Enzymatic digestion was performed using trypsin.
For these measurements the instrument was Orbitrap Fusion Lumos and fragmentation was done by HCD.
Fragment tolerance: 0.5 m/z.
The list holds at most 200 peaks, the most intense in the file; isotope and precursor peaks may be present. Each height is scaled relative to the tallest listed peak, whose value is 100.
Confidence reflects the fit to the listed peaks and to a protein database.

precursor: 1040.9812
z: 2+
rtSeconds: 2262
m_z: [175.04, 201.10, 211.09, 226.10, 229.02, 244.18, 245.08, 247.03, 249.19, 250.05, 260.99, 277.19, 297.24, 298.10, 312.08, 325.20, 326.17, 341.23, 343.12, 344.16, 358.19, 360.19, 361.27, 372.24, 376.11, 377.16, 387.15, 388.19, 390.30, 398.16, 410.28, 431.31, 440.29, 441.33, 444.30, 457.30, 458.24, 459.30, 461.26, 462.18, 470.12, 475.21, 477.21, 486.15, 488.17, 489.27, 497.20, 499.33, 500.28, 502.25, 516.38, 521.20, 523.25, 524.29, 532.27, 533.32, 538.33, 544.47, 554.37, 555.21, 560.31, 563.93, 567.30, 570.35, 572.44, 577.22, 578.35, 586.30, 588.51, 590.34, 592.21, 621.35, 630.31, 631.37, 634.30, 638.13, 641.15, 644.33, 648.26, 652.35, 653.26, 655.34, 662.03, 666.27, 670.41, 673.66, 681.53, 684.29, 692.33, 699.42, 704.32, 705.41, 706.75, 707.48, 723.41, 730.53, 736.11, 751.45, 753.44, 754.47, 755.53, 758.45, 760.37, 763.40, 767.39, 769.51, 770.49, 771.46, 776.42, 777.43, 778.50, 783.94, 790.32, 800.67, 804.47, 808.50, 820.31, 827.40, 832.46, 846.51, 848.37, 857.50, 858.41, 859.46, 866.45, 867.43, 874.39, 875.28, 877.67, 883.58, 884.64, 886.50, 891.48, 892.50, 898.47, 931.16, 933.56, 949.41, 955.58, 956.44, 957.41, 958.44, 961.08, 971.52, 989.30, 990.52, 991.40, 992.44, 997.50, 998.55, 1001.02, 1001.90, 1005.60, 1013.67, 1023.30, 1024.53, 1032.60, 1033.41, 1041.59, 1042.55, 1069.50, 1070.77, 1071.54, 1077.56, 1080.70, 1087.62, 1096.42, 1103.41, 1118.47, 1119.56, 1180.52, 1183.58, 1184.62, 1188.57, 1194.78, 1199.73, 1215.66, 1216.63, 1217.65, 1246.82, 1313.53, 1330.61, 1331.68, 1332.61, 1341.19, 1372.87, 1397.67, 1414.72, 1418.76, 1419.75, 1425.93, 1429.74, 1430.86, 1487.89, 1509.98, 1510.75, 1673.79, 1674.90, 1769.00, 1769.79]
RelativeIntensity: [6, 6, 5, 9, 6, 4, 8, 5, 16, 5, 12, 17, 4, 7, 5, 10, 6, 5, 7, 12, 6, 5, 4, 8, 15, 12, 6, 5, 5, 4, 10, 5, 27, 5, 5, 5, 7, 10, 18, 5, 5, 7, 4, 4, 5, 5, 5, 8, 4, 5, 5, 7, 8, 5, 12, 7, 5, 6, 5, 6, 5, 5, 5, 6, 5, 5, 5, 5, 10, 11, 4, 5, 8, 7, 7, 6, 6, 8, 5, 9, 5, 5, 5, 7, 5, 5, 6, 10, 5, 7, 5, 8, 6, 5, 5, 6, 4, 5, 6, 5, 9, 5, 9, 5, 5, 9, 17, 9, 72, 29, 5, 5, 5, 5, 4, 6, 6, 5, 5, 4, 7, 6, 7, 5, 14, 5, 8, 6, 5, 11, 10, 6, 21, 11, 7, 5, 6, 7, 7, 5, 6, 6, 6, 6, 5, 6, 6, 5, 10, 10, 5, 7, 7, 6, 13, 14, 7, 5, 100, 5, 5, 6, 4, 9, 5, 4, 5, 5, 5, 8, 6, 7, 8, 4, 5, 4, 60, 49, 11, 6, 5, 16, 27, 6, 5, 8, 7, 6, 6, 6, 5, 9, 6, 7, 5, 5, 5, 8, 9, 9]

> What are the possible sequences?
LYMDEVDPQVDPFAAENK - firm

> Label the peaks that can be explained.
244.18 y2-NH3, 249.19 a2, 277.19 b2, 372.24 y3-H2O, 444.30 y4-NH3, 461.26 y4, 462.18 y4 13C, 523.25 b4, 532.27 y5, 634.30 b5-H2O, 652.35 b5, 653.26 b5 13C, 723.41 a6, 751.45 b6, 758.45 y7-H2O, 776.42 y7, 777.43 y7 13C, 848.37 b7-H2O, 866.45 b7, 867.43 b7 13C, 874.39 y8-NH3, 891.48 y8, 892.50 y8 13C, 990.52 y9, 1215.66 y11, 1216.63 y11 13C, 1330.61 y12, 1429.74 y13, 1430.86 y13 13C